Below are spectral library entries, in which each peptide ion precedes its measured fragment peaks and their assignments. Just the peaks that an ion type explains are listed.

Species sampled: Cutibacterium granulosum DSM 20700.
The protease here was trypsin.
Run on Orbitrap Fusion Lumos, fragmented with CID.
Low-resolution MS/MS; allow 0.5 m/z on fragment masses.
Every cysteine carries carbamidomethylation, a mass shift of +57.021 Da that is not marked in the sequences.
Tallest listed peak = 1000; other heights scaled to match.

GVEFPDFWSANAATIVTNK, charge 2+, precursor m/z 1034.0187
362.31 | 240 y3; 433.35 | 126 b4; 461.33 | 594 y4; 462.32 | 151 y4 isotope; 574.41 | 231 y5; 675.48 | 464 y6; 676.34 | 129 y6 isotope; 746.49 | 418 y7
747.56 | 130 y7 isotope; 792.41 | 479 b7; 793.47 | 250 b7 isotope; 891.83 | 636 y16²⁺; 931.56 | 471 y9; 960.57 | 192 b8-H2O; 978.56 | 546 b8; 979.57 | 413 b8 isotope
1002.55 | 321 y10; 1003.67 | 198 y10 isotope; 1065.54 | 139 b9; 1089.67 | 1000 y11; 1090.68 | 740 y11 isotope; 1275.71 | 767 y12; 1276.72 | 505 y12 isotope; 1422.85 | 292 y13
1588.85 | 135 b15-H2O; 1589.84 | 124 b15-H2O isotope; 1606.82 | 167 b15; 1634.94 | 762 y15; 1635.94 | 733 y15 isotope; 1706.03 | 197 b16
Estimated confidence: 0.99

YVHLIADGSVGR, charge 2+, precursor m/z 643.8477
232.19 | 35 y2; 382.10 | 46 b3-H2O; 400.24 | 342 b3; 401.18 | 95 b3 isotope; 475.32 | 350 y5; 476.35 | 65 y5 isotope; 485.32 | 84 a4; 513.07 | 1000 y10²⁺
590.34 | 155 y6; 591.31 | 51 y6 isotope; 626.38 | 442 b5; 627.42 | 61 b5 isotope; 634.96 | 79 prec-H2O²⁺; 661.34 | 489 y7; 662.36 | 136 y7 isotope; 697.40 | 116 b6
698.37 | 66 b6 isotope; 774.45 | 563 y8; 775.44 | 194 y8 isotope; 812.37 | 115 b7; 813.43 | 66 b7 isotope; 887.52 | 370 y9; 888.53 | 173 y9 isotope; 1024.57 | 78 y10
Estimated confidence: 0.99

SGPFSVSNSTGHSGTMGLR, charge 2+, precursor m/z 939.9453
634.35 | 266 y6 or a7; 721.41 | 609 y7; 858.56 | 300 y8; 859.52 | 198 y8 isotope; 915.58 | 397 y9; 916.52 | 122 y9 isotope; 931.13 | 778 prec-H2O²⁺; 1016.58 | 329 y10
1103.56 | 143 y11; 1158.59 | 270 b12; 1217.67 | 337 y12; 1245.48 | 127 b13; 1287.68 | 131 y13-NH3; 1304.67 | 1000 y13; 1305.65 | 269 y13 isotope; 1403.73 | 266 y14 or b15
1490.87 | 148 y15; 1704.88 | 191 b18
Estimated confidence: 0.99